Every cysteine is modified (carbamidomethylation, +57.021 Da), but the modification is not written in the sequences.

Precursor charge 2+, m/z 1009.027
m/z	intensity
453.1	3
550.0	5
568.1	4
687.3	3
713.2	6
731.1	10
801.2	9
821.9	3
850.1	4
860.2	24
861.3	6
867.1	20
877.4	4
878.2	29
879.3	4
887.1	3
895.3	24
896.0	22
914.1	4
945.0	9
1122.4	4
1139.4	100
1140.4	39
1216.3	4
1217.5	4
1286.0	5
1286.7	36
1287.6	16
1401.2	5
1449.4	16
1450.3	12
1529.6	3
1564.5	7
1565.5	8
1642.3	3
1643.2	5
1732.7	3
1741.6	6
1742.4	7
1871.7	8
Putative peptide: AGVGPADYFPQLNAQLVEK
Estimated confidence: firm
PTMs: none | Bonds covered: 12 of 18 | Protein's organism: Trichococcus patagoniensis | Order not fixed by the main ion series: A1-G2, P5-A6, P10-Q11, A14-Q15, L16-V17, E18-K19
Assignments: 687.3 -> y6 | 801.2 -> y7 | 914.1 -> y8 | 1139.4 -> y10 | 1286.7 -> y11 | 1449.4 -> y12 | 1564.5 -> y13 | 1732.7 -> y15 | 867.1 -> y15++ | 895.3 -> y16++ | 945.0 -> y17++ | 453.1 -> b6 | 568.1 -> b7 | 731.1 -> b8 | 878.2 -> b9 | 1216.3 -> b12 | 1529.6 -> b15 | 1741.6 -> b17 | 1122.4 -> y10-NH3 | 1871.7 -> y17-NH3 | 550.0 -> b7-H2O | 713.2 -> b8-H2O | 860.2 -> b9-H2O | 861.3 -> b9-H2O isotope | 879.3 -> b9 isotope | 1140.4 -> y10 isotope | 1217.5 -> b12 isotope | 1287.6 -> y11 isotope | 1450.3 -> y12 isotope | 1565.5 -> y13 isotope | 1742.4 -> b17 isotope

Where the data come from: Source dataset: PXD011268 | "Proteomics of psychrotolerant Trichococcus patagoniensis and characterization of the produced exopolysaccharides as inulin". Source species: Trichococcus patagoniensis. Recorded for this sample: strain: DSM 18806T; material: cells; treatment: growth at 30 °C; extract: French press lysate, in-gel tryptic digest; fraction: gel slice c. Cleaved with trypsin. Acquired on LTQ Orbitrap with CID. Fragment masses are of low resolution, good to about 0.5 m/z.